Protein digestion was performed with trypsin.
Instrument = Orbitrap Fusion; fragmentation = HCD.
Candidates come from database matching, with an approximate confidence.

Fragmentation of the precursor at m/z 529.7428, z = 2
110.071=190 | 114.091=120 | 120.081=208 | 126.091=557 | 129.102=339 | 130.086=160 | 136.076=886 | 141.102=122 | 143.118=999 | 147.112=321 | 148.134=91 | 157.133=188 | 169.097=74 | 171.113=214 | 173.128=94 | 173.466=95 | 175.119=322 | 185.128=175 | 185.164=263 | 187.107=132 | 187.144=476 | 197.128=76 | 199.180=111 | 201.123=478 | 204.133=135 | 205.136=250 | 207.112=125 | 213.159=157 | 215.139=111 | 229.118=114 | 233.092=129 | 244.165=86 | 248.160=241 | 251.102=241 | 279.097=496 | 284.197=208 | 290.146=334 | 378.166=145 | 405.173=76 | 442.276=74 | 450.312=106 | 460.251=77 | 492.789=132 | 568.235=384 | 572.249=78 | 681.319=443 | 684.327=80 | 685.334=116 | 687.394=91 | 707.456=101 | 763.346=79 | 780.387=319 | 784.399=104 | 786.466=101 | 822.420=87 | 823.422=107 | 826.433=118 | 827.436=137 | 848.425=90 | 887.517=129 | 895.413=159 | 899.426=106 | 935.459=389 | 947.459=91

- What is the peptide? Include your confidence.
  * YDVLYDDR [99%]

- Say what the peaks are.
  Imm-Y (136.076), y(1) (175.119), a(2) (251.102), b(2) (279.097), y(2) (290.146), b(3) (378.166), y(3) (405.173), y(4) (568.235), y(5) (681.319), y(6) (780.387), y(7) (895.413)

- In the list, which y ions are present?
  y1, y2, y3, y4, y5, y6 and y7.